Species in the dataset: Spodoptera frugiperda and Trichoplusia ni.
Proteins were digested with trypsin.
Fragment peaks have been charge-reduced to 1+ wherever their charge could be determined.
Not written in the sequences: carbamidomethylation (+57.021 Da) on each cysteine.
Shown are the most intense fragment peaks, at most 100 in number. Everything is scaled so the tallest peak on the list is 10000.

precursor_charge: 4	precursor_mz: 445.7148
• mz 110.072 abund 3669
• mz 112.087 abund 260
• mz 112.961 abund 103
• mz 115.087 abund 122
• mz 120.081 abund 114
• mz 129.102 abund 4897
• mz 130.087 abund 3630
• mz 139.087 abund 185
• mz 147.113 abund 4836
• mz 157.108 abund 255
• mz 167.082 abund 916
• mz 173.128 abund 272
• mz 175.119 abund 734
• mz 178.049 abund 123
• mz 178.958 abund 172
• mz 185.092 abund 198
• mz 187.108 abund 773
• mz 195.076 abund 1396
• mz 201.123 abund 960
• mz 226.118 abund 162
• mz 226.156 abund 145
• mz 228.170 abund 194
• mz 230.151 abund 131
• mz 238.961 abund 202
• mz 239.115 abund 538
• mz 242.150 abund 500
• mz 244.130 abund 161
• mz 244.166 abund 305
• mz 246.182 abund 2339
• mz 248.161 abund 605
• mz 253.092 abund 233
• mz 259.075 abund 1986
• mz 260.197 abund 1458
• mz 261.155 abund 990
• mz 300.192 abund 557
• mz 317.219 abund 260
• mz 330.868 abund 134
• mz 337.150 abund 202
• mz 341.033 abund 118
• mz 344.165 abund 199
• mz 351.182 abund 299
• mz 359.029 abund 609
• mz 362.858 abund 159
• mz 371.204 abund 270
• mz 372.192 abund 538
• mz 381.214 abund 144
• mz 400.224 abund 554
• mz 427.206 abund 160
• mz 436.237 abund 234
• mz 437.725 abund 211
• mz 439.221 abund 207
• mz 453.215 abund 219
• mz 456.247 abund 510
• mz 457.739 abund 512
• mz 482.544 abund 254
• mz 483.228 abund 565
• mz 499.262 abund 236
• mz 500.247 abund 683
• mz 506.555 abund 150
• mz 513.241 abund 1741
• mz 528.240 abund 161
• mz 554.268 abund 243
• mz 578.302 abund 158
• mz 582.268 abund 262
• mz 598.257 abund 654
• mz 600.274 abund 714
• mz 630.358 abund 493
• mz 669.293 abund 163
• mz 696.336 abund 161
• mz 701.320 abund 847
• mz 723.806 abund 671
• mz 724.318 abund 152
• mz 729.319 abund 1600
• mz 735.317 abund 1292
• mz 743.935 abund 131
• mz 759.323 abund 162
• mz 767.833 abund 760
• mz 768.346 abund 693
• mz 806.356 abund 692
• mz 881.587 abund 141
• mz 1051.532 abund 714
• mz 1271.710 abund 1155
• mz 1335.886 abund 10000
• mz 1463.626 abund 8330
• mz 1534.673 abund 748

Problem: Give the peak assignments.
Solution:
y(1) +K: 147.113
y(2) +V: 246.182
y(3) +A: 317.219
y(8)++: 400.224
y(9)++ +D: 457.739
y(10) +H: 1051.532
y(10)+++: 351.182
b(5): 513.241
b(6) +S: 600.274
b(7) +E: 729.319
b(14): 1463.626
b(15) +A: 1534.673
b(15)++: 767.833
y(1)-H2O: 129.102
y(1)-NH3: 130.087
y(2)-H2O: 228.170
y(3)-NH3: 300.192
b(6)-H2O: 582.268
b(14)-NH3++: 723.806
b(15)-NH3++: 759.323
a(7): 701.320
int. PS-H2O: 167.082
int. PS: 185.092
int. HD: 253.092
immonium H: 110.072
immonium R-NH3: 112.087

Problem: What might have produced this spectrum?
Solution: RPSGDSEHDGRGPDAVK
ID confidence: firm, 99%
Other contenders: none in contention